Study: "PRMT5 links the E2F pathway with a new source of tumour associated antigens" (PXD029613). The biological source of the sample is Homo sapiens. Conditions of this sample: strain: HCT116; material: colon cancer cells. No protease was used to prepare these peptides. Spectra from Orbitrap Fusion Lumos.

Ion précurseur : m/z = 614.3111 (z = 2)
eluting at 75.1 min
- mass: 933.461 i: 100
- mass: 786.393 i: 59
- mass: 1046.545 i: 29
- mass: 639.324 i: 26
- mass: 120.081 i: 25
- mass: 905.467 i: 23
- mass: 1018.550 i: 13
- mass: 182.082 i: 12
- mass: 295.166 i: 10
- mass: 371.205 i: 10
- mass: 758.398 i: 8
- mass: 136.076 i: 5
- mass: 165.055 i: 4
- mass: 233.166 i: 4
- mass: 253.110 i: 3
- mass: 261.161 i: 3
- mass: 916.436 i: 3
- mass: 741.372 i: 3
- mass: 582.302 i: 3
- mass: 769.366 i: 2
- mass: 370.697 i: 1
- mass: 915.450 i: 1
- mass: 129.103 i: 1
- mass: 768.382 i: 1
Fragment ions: 182.082 is y1 +Y, 295.166 is y2 +L, 371.205 is b3 +RVD, 582.302 is b5 +PN, 639.324 is b6 +G, 786.393 is b7 +F, 933.461 is b8 +F, 1046.545 is b9 +L, 768.382 is b7-H2O, 769.366 is b7-NH3, 915.450 is b8-H2O, 916.436 is b8-NH3, 758.398 is a7, 905.467 is a8, 1018.550 is a9, 233.166 is FL-CO internal, 261.161 is FL internal, 120.081 is imm(F), 136.076 is imm(Y)
Plausible peptides:
- RVDPNGFFLY (99%)
Mods: none
Calculated mass: 1226.6084 Da
Mass error: -0.6 ppm
Share of listed intensity explained: 96%
Measured neutral mass: 1226.608 Da
Order not fixed by the main ion series: R1-D3, P4-N5